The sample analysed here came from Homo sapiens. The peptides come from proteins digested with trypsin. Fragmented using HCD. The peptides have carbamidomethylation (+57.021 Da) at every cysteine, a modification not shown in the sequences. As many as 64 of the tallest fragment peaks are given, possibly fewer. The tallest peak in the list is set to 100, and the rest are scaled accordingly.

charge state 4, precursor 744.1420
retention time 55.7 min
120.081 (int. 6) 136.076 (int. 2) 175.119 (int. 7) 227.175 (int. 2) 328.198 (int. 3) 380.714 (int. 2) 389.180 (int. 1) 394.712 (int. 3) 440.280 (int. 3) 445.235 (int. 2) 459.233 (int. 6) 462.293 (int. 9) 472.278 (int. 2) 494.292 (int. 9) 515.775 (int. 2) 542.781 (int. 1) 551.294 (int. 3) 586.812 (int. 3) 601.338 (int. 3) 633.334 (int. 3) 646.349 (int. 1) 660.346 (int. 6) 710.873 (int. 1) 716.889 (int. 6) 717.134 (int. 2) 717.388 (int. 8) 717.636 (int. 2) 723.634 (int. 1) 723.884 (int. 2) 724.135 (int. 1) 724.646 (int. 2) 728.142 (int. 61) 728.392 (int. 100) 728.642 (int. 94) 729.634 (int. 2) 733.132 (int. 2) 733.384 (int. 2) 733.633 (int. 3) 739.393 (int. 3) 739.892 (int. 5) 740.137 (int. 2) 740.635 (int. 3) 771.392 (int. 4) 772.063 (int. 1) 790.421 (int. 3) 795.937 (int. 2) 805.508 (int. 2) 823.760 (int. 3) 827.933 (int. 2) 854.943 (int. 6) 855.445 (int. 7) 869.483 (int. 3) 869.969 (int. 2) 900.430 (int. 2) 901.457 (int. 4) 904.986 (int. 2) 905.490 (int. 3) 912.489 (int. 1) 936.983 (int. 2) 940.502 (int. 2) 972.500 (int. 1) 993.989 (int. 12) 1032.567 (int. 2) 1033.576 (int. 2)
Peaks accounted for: y1 = 175.119 | y8++ = 494.292 | y10++ = 633.334 | y12++ = 771.392 | y13++ = 827.933 | y15++ = 936.983 | y16++ = 972.500 | b6++ = 394.712 | b7++ = 459.233 | b8++ = 515.775 | b9++ = 551.294 | b10++ = 586.812 | b11++ = 660.346 | b12++ = 716.889 | b13++ = 790.421 | b14++ = 854.943 | b16++ = 993.989 | y8-CH4SO++ = 462.293 | y10-CH4SO++ = 601.338 | y12-CH4SO++ = 739.393 | y13-CH4SO++ = 795.937 | y15-CH4SO++ = 904.986 | y16-CH4SO++ = 940.502 | b7-NH3 = 900.430 | b9-NH3++ = 542.781 | prec-CH4SO++++ = 728.142 | immonium F = 120.081 | immonium Y = 136.076 | b12++ iso1 = 717.388 | prec-CH4SO++++ iso1 = 728.392 | prec-CH4SO++++ iso2 = 728.642 | y12-CH4SO++ iso1 = 739.892 | b14++ iso1 = 855.445 | y15-CH4SO++ iso1 = 905.490
Suggested sequence: ARRFQEELAAFLFEYDTPRM[+15.9949]VLVR (very likely)
PTMs: oxidation on M20 | Elemental formula: C135H209N37O37S | Error: +2.0 ppm | Share of listed intensity explained: 86% | Protein match: P2X purinoceptor 1 (P2RX1, P51575) | Protein's organism: Homo sapiens | Precursor neutral mass: 2972.539 Da | Residues whose order the peaks leave open: A1-E6, Y15-D16, T17-V23